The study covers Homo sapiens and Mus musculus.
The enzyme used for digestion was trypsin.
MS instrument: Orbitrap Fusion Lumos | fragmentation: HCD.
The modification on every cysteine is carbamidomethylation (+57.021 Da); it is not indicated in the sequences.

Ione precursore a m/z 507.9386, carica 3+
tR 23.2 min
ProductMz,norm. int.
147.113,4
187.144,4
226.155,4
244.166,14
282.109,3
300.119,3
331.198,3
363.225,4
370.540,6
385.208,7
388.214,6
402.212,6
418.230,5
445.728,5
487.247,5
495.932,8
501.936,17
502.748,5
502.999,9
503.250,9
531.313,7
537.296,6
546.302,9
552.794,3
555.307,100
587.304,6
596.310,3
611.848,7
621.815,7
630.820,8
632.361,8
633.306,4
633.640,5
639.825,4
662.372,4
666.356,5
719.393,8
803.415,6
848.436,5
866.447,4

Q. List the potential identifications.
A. (pyro)-QSTLPRHSTLSSPK (0.99)

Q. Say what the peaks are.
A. y(10)++ at 555.307, p-H2O+++ at 501.936, y(2) at 244.166, y(10)-H2O++ at 546.302, y(7) at 719.393, b(12)-H2O++ at 630.820, y(6) at 632.361, y(5) at 531.313, int. LSSP at 385.208, y(11)++ at 611.848, b(7)++ at 402.212, b(11)-H2O++ at 587.304, b(7) at 803.415, b(9)-H2O++ at 487.247, y(4) at 418.230, b(6) at 666.356, b(8)++ at 445.728, b(12)++ at 639.825, y(2)-H2O at 226.155, y(1) at 147.113, y(12)++ at 662.372, y(3) at 331.198, b(3) at 300.119, b(10)++ at 552.794, b(11)++ at 596.310, b(3)-H2O at 282.109

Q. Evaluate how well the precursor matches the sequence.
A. Error in ppm: -0.5 (calculated m/z 507.9388).

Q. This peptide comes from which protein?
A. Pleckstrin homology domain-containing family A member 5 (PLEKHA5, Q9HAU0, Homo sapiens), residues 515 to 528.